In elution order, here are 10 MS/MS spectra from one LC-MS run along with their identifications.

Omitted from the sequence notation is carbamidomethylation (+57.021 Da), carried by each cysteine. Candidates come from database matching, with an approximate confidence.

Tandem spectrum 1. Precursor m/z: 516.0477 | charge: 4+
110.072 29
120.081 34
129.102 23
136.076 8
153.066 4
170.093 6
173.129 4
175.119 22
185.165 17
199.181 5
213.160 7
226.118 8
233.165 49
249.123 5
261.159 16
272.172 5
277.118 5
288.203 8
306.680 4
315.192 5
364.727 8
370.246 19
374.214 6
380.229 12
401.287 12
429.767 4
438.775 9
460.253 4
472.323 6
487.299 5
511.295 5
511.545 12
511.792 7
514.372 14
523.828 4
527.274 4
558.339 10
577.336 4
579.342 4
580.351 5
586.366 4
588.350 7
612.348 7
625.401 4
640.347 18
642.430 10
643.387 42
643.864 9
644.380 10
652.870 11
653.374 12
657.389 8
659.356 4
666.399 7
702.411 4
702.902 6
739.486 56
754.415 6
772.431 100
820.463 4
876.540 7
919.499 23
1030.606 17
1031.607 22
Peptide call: (+42.01)-QVKPYVEEGLHPQIIIR 90%
Mods: acetylation on the N-terminus
Explained intensity: 36%
Neutral mass: 2060.162 Da
Fragment matches: 110.07 [immonium H], 136.08 [immonium Y], 175.12 [y(1)], 288.20 [y(2)], 370.25 [y(6) 2+], 380.23 [b(3)-H2O], 401.29 [y(3)], 438.78 [y(7) 2+], 511.55 [precursor-H2O 4+], 511.79 [precursor-H2O 4+ M+1], 514.37 [y(4)], 523.83 [y(9) 2+], 579.34 [y(10)-H2O 2+], 588.35 [y(10) 2+], 625.40 [y(5)-NH3], 640.35 [b(5)-H2O], 642.43 [y(5)], 643.86 [y(11)-H2O 2+], 652.87 [y(11) 2+], 653.37 [y(11) 2+ M+1], 702.41 [y(12) 2+], 739.49 [y(6)], 876.54 [y(7)]

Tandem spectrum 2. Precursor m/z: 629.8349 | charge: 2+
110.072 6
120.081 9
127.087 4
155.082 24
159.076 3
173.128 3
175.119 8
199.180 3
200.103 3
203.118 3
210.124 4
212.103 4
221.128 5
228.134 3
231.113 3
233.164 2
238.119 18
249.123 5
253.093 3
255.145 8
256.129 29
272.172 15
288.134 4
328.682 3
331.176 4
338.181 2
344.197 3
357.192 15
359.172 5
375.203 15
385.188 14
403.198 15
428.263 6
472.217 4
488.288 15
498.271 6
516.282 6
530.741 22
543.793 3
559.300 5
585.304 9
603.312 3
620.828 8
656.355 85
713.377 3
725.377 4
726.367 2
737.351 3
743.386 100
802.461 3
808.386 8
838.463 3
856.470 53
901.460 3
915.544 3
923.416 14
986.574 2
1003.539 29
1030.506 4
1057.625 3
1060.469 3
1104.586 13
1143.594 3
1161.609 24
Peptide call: PGTFLSPMGVPR 99%
Mods: none
Explained intensity: 80%
Neutral mass: 1257.655 Da
Fragment matches: 120.08 [immonium F], 127.09 [a(2)], 155.08 [b(2)], 159.08 [int. GT], 175.12 [y(1)], 221.13 [int. TF-CO], 228.13 [a(3)], 231.11 [int. TF-H2O], 238.12 [b(3)-H2O], 249.12 [int. TF], 255.15 [y(2)-NH3], 256.13 [b(3)], 272.17 [y(2)], 328.68 [y(6) 2+], 375.20 [a(4)], 385.19 [b(4)-H2O], 403.20 [b(4)], 428.26 [y(4)], 488.29 [a(5)], 498.27 [b(5)-H2O], 516.28 [b(5)], 543.79 [y(10)-H2O 2+], 559.30 [y(5)], 585.30 [b(6)-H2O], 603.31 [b(6)], 620.83 [precursor-H2O 2+], 656.36 [y(6)], 725.38 [y(7)-H2O], 726.37 [y(7)-NH3], 743.39 [y(7)], 838.46 [y(8)-H2O], 856.47 [y(8)], 1003.54 [y(9)], 1104.59 [y(10)], 1143.59 [y(11)-H2O], 1161.61 [y(11)]

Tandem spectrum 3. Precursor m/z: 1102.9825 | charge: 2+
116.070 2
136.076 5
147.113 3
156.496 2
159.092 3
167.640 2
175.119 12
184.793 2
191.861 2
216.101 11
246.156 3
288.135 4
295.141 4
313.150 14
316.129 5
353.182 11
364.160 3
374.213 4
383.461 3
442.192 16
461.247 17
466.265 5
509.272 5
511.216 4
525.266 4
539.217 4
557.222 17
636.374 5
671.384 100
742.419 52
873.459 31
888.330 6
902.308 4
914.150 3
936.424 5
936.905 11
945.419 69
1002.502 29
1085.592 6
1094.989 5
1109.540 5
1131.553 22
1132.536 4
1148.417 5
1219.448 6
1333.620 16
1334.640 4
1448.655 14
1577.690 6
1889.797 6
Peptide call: WEPSQEDW(+15.99)EEMAPLSQAR 99%
Mods: oxidation on W8
Explained intensity: 77%
Neutral mass: 2203.950 Da
Fragment matches: 159.09 [immonium W], 175.12 [y(1)], 246.16 [y(2)], 288.14 [a(2)], 295.14 [int. PSQ-H2O], 313.15 [int. PSQ], 316.13 [b(2)], 374.21 [y(3)], 442.19 [int. EPSQ], 461.25 [y(4)], 557.22 [int. PSQED], 671.38 [y(6)], 742.42 [y(7)], 873.46 [y(8)], 936.91 [y(16)-NH3 2+], 945.42 [y(16) 2+], 1002.50 [y(9)], 1131.55 [y(10)], 1333.62 [y(11)], 1448.66 [y(12)], 1577.69 [y(13)]

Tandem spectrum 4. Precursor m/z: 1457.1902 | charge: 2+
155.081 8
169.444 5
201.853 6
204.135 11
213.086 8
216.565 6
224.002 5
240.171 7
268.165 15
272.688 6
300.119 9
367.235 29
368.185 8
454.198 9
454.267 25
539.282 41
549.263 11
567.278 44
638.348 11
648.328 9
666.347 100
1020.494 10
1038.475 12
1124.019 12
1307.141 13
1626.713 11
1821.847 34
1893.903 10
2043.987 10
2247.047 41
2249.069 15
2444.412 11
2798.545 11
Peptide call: SPDPGIVPQEAPVGNSLSELSEENFDGK via the M+1 peak 90%
Mods: none
Explained intensity: 74%
Neutral mass: 2912.366 Da (M+1 peak)
Fragment matches: 155.08 [int. PG], 204.14 [y(2)], 213.09 [int. PD], 268.17 [int. PGI], 300.12 [b(3)], 367.24 [int. PGIV], 454.20 [b(5)], 539.28 [a(6)], 549.26 [b(6)-H2O], 567.28 [b(6)], 638.35 [a(7)], 666.35 [b(7)], 1020.49 [b(10)], 1038.48 [y(9)], 1124.02 [y(21) 2+], 1307.14 [y(25) 2+], 1821.85 [y(17)], 2247.05 [y(21)]

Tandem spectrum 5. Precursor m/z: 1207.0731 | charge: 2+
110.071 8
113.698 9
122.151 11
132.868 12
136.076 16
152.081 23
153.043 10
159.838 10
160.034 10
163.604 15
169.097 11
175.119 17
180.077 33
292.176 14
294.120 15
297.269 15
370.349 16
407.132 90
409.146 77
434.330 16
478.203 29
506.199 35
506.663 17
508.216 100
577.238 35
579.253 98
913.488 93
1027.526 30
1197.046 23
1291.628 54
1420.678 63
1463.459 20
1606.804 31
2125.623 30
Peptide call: (+42.01)-HNDVALDSVETYNPELNVWR 99%
Mods: acetylation on the N-terminus
Explained intensity: 61%
Neutral mass: 2412.132 Da
Fragment matches: 110.07 [immonium H], 136.08 [immonium Y], 152.08 [a(1)], 175.12 [y(1)], 180.08 [b(1)], 294.12 [b(2)], 409.15 [b(3)], 508.22 [b(4)], 579.25 [b(5)], 913.49 [y(7)], 1027.53 [y(8)], 1291.63 [y(10)], 1420.68 [y(11)], 1606.80 [y(13)]

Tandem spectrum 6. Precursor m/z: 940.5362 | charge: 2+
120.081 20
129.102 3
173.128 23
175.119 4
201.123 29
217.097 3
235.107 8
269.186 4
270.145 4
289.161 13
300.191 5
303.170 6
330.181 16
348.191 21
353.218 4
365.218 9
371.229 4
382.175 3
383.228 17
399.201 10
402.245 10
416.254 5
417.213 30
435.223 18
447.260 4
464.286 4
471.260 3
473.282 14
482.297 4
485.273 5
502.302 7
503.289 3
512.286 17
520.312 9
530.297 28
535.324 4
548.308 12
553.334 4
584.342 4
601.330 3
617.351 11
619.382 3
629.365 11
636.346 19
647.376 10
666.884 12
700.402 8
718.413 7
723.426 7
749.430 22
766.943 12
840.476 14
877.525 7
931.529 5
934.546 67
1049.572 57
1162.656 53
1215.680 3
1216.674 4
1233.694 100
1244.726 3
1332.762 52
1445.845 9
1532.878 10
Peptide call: SLFSLVALDGKLYALGGR 99%
Mods: none
Explained intensity: 86%
Neutral mass: 1879.058 Da
Fragment matches: 120.08 [immonium F], 173.13 [a(2)], 175.12 [y(1)], 201.12 [b(2)], 217.10 [int. FS-H2O], 235.11 [int. FS], 289.16 [y(3)], 300.19 [int. SLV], 330.18 [b(3)-H2O], 348.19 [b(3)], 371.23 [int. SLVA], 402.25 [y(4)], 417.21 [b(4)-H2O], 435.22 [b(4)], 447.26 [int. FSLV], 473.28 [y(5)], 520.31 [a(5)], 530.30 [b(5)-H2O], 548.31 [b(5)], 617.35 [y(12) 2+], 619.38 [a(6)], 629.37 [b(6)-H2O], 636.35 [y(6)], 647.38 [b(6)], 666.88 [y(13) 2+], 700.40 [b(7)-H2O], 718.41 [b(7)], 723.43 [y(14) 2+], 749.43 [y(7)], 766.94 [y(15) 2+], 840.48 [y(16) 2+], 877.53 [y(8)], 931.53 [precursor-H2O 2+], 934.55 [y(9)], 1049.57 [y(10)], 1162.66 [y(11)], 1215.68 [y(12)-H2O], 1216.67 [y(12)-NH3], 1233.69 [y(12)], 1244.73 [b(12)], 1332.76 [y(13)], 1445.85 [y(14)], 1532.88 [y(15)]

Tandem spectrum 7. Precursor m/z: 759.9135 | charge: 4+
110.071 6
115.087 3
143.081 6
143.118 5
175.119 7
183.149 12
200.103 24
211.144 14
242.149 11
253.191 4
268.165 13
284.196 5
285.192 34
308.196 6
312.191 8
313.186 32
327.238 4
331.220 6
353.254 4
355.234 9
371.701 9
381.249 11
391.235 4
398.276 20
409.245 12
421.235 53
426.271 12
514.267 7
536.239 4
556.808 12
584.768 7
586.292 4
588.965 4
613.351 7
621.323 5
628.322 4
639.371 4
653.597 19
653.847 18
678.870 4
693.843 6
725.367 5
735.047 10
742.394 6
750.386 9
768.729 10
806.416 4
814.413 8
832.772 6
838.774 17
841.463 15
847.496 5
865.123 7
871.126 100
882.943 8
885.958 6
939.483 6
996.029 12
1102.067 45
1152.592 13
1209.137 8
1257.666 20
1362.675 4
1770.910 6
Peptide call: AAGLLPPLTPDLLHQLMVEADVPGQERR 99%
Mods: none
Explained intensity: 81%
Neutral mass: 3035.625 Da
Fragment matches: 110.07 [immonium H], 115.09 [a(2)], 143.08 [b(2)], 175.12 [y(1)], 183.15 [int. LP-CO], 200.10 [b(3)], 211.14 [int. LP], 242.15 [int. QL], 284.20 [int. GLL], 285.19 [a(4)], 308.20 [int. LPP], 312.19 [int. PLT], 313.19 [b(4)], 331.22 [y(2)], 355.23 [int. AGLL], 371.70 [y(6) 2+], 381.25 [int. GLLP], 398.28 [a(5)], 409.25 [int. PPLT], 421.24 [y(7) 2+], 426.27 [b(5)], 514.27 [y(9) 2+], 588.97 [y(15) 3+], 621.32 [int. PPLTPD], 628.32 [y(11) 2+], 693.84 [y(12) 2+], 725.37 [y(6)-NH3], 735.05 [y(19) 3+], 742.39 [y(6)], 750.39 [y(13) 2+], 768.73 [y(20) 3+], 806.42 [y(21) 3+], 814.41 [y(14) 2+], 838.77 [y(22) 3+], 841.46 [y(7)], 871.13 [y(23) 3+], 882.94 [y(15) 2+], 939.48 [y(16) 2+], 996.03 [y(17) 2+], 1102.07 [y(19) 2+], 1152.59 [y(20) 2+], 1209.14 [y(21) 2+], 1257.67 [y(22) 2+]

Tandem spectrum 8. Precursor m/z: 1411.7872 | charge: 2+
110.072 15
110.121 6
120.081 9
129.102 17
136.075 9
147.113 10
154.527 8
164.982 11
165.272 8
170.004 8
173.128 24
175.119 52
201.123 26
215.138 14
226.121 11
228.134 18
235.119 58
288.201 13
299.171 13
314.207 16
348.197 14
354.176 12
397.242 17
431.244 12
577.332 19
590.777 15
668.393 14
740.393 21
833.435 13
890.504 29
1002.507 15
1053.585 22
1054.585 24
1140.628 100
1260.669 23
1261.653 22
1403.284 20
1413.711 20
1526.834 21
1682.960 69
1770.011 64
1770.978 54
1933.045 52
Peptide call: SILTQPHLYSPVLISQLVQMASQLR 90%
Mods: none
Explained intensity: 67%
Neutral mass: 2821.560 Da
Fragment matches: 110.07 [immonium H], 136.08 [immonium Y], 173.13 [a(2)], 175.12 [y(1)], 201.12 [b(2)], 215.14 [int. LT], 228.13 [int. VQ], 235.12 [int. PH], 288.20 [y(2)], 314.21 [b(3)], 397.24 [b(4)-H2O], 833.44 [y(7)], 890.50 [b(8)], 1053.59 [b(9)], 1054.59 [b(9) M+1], 1140.63 [y(20) 2+], 1260.67 [y(11)], 1403.28 [precursor-NH3 2+], 1682.96 [y(15)], 1770.01 [y(16)], 1933.05 [y(17)]

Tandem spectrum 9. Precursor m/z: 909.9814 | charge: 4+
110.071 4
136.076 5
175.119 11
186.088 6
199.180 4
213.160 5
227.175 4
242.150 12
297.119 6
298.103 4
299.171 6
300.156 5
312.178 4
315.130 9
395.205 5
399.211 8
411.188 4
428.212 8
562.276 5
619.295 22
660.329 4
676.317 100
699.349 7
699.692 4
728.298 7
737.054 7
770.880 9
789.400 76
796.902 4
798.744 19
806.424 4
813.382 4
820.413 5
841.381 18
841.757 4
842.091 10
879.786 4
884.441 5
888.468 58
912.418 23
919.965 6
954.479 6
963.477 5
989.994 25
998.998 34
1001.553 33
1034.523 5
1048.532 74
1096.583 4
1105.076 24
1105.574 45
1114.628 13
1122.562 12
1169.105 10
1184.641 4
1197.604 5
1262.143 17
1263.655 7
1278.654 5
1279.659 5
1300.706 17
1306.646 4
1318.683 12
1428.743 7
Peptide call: TDSWTHLAPLPSPHVGAASAVLQGELLVLGGYSHR 99%
Mods: none
Explained intensity: 94%
Neutral mass: 3635.896 Da
Fragment matches: 110.07 [immonium H], 136.08 [immonium Y], 175.12 [y(1)], 186.09 [int. QG], 199.18 [int. LL-CO], 213.16 [int. VL], 227.18 [int. LL], 242.15 [int. LQ], 297.12 [int. QGE-H2O], 299.17 [int. LQG], 300.16 [int. GEL], 312.18 [y(2)], 315.13 [int. QGE], 395.21 [y(7) 2+], 399.21 [y(3)], 428.21 [int. LQGE], 562.28 [y(4)], 619.30 [y(5)], 676.32 [y(6)], 699.35 [b(21) 3+], 728.30 [b(6)], 737.05 [b(22) 3+], 770.88 [b(14) 2+], 789.40 [y(7)], 798.74 [b(24) 3+], 820.41 [b(15) 2+], 841.38 [b(7)], 841.76 [b(25) 3+], 842.09 [b(25) 3+ M+1], 884.44 [b(17) 2+], 888.47 [y(8)], 912.42 [b(8)], 919.97 [b(18) 2+], 954.48 [b(19)-H2O 2+], 963.48 [b(19) 2+], 989.99 [b(20)-H2O 2+], 999.00 [b(20) 2+], 1001.55 [y(9)], 1048.53 [b(21) 2+], 1105.08 [b(22) 2+], 1105.57 [b(22) 2+ M+1], 1114.63 [y(10)], 1122.56 [b(10)], 1169.11 [b(23) 2+], 1197.60 [b(24) 2+], 1262.14 [b(25) 2+], 1278.65 [a(12)], 1279.66 [a(12) M+1], 1300.71 [y(12)], 1306.65 [b(12)], 1318.68 [b(26) 2+], 1428.74 [y(13)]

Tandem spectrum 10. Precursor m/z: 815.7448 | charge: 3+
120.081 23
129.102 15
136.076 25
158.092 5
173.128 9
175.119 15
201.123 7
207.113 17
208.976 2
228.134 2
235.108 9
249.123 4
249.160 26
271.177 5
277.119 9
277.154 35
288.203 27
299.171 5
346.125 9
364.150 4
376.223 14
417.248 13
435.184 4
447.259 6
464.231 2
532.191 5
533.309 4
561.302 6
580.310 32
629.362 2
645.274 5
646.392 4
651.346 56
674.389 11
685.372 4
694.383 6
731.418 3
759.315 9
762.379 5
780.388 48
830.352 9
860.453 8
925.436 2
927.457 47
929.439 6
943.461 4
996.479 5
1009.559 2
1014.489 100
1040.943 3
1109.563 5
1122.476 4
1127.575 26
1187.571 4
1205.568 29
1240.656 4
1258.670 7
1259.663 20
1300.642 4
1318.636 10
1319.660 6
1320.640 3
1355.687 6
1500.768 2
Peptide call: LYVAGGLGETEDLLSFEAYELR 99%
Mods: none
Explained intensity: 84%
Neutral mass: 2444.213 Da
Fragment matches: 120.08 [immonium F], 136.08 [immonium Y], 158.09 [y(1)-NH3], 173.13 [int. LS-CO], 175.12 [y(1)], 201.12 [int. LS], 207.11 [int. SF-CO], 228.13 [int. VAG], 235.11 [int. SF], 249.12 [int. FE-CO], 249.16 [a(2)], 271.18 [y(2)-NH3], 277.12 [int. FE], 277.15 [b(2)], 288.20 [y(2)], 299.17 [int. AGGL], 346.13 [int. TED], 364.15 [int. SFE], 376.22 [b(3)], 417.25 [y(3)], 435.18 [int. SFEA], 447.26 [b(4)], 464.23 [y(7) 2+], 533.31 [a(6)], 561.30 [b(6)], 580.31 [y(4)], 646.39 [a(7)], 651.35 [y(5)], 674.39 [b(7)], 762.38 [y(6)-H2O], 780.39 [y(6)], 860.45 [b(9)], 927.46 [y(7)], 996.48 [y(8)-H2O], 1014.49 [y(8)], 1109.56 [y(9)-H2O], 1127.58 [y(9)], 1205.57 [b(12)], 1240.66 [y(10)], 1300.64 [b(13)-H2O], 1355.69 [y(11)], 1500.77 [b(15)-H2O]

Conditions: The sample originates from Homo sapiens. Digested with trypsin. Fragmentation used: HCD.